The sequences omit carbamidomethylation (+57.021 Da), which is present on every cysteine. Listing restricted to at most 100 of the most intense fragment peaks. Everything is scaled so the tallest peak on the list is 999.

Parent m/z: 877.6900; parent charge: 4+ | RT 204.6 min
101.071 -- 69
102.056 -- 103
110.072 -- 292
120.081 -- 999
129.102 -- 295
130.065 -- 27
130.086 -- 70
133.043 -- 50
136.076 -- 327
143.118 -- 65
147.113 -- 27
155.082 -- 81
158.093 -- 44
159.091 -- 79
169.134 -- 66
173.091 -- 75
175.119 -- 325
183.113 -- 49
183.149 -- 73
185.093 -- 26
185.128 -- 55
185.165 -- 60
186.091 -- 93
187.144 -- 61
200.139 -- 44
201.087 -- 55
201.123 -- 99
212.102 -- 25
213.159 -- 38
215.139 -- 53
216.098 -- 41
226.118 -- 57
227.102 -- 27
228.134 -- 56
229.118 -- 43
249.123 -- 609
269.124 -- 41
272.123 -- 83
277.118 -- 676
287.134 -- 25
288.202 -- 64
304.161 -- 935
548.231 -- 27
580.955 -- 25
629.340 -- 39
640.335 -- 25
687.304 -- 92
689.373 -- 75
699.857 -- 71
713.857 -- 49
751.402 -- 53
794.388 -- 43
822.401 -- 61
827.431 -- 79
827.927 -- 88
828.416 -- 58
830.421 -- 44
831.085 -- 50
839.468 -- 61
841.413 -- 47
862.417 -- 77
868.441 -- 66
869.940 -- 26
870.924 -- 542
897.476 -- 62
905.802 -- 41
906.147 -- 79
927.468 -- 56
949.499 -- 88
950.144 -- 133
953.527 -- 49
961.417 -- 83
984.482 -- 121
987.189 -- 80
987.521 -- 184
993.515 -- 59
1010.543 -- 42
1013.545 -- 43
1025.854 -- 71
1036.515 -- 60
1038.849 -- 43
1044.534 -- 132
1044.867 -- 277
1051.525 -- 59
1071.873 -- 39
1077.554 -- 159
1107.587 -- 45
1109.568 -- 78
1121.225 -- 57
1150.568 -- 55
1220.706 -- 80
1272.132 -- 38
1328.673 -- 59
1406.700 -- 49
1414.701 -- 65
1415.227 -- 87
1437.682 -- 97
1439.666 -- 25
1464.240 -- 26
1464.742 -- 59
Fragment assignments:
- 175.119: y1 +R
- 304.161: y2 +E
- 687.304: y6
- 822.401: y15 2+
- 870.924: y16 2+ +P
- 580.955: y16 3+
- 927.468: y17 2+ +L
- 984.482: y18 2+ +N
- 1109.568: y20 2+ +HI
- 830.421: y22 3+ +RD
- 905.802: y24 3+ +LI
- 949.499: y25 3+ +M
- 987.189: y26 3+ +I
- 1044.534: y28 3+ +GD
- 1077.554: y29 3+ +V
- 277.118: b2 +FE
- 548.231: b5 +VGD
- 713.857: b12 2+
- 827.431: b14 2+ +IN
- 158.093: y1-NH3
- 287.134: y2-NH3
- 1036.515: y9-NH3
- 1150.568: y10-NH3
- 862.417: y16-NH3 2+
- 1414.701: y25-H2O 2+
- 1415.227: y25-NH3 2+
- 249.123: a2
- 155.082: internal PG
- 200.139: internal IN-CO
- 201.123: internal EV-CO
- 212.102: internal NP
- 228.134: internal IN
- 229.118: internal EV
- 269.124: internal GPN
- 272.123: internal VGD
- 101.071: immonium Q
- 102.056: immonium E
- 110.072: immonium H
- 120.081: immonium F
- 827.927: b14 2+ M+1
- 987.521: y26 3+ M+1
- 1044.867: y28 3+ M+1
Leading candidate: FEVGDIMLIRDHINLPGFSGQNPLRGPNDER with an M+1 precursor (confidence 0.60); else FEVGDIMLIRDHIN(deam)LPGFSGQNPLRGPNDER (confidence 0.30)
Taxon: Homo sapiens | Neutral mass: 3506.731 Da (M+1 peak)

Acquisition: Source organism: Homo sapiens. Conditions of this sample: material: peripheral blood mononuclear cells; treatment: untreated control; extract: cytoplasmic proteins; method: LC-MS/MS, Q Exactive. The digest was prepared with trypsin. Fragmented by HCD.